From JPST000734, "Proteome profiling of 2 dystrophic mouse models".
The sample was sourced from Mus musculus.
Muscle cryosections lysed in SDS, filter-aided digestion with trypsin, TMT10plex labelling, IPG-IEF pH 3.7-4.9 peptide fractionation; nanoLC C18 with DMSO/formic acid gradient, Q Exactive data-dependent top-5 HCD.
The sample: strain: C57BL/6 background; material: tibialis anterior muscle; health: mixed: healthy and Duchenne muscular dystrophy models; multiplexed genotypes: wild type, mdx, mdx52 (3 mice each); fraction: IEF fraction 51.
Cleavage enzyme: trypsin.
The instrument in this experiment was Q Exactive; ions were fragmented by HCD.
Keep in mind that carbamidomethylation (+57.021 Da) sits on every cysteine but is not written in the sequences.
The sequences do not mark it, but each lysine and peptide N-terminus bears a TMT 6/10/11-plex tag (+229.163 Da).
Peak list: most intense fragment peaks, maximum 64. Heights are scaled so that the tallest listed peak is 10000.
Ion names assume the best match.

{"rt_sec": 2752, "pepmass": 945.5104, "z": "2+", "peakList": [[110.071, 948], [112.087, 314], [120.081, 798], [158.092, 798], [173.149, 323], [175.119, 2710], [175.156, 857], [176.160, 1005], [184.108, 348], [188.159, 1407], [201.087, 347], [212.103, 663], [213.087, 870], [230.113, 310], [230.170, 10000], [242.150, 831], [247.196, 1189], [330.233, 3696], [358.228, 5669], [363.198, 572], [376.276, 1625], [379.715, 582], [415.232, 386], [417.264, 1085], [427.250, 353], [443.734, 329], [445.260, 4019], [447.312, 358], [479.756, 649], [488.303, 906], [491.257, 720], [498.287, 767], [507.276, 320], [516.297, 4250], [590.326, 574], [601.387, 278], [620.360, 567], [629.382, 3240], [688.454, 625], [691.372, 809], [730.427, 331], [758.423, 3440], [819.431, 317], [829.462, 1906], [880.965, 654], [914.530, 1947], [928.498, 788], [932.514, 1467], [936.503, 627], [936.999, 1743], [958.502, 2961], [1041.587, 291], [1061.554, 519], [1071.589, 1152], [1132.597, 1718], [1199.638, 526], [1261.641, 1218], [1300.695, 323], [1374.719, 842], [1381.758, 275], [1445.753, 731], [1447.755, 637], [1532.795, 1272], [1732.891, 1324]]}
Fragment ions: 230.170 [whole tag]; 358.228 [b1]; 516.297 [b3]; 445.260 [b2]; 330.233 [a1]; 758.423 [b5]; 629.382 [b4]; 958.502 [b7]; 175.119 [y1]; 829.462 [b6]; 936.999 [parent-NH3^2+]; 1132.597 [y10]; 932.514 [y8]; 1532.795 [y14]; 1261.641 [y11]; 1071.589 [b8]; 417.264 [a2]; 488.303 [a3]; 1374.719 [y12]; 242.150 [int. LQ]; 691.372 [y6]; 158.092 [y1-NH3]; 498.287 [b3-H2O]; 1445.753 [y13]; 491.257 [y4]; 212.103 [int. QT-H2O]; 936.503 [parent-H2O^2+]; 590.326 [y5]; 363.198 [y3]; 1199.638 [b9]; 1061.554 [y9]; 427.250 [b2-H2O]; 201.087 [int. EA]; 730.427 [a5]; 1300.695 [b10]; 819.431 [y7]; 112.087 [imm R-NH3]; 230.113 [int. QT]; 601.387 [a4]; 1381.758 [b11-H2O]
Peptide: QSALEAELQTVQTSR
How sure: almost certain
Modifications: only the fixed ones
Formula: C76[13C]4H137N22[15N]O29
Calculated monoisotopic mass: 1889.0057 Da
Cleavages seen: 13 of 14
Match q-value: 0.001
From protein: Utrophin (Utrn, E9Q6R7)
Protein positions: 2433-2447
Order taken from the database: T13-S14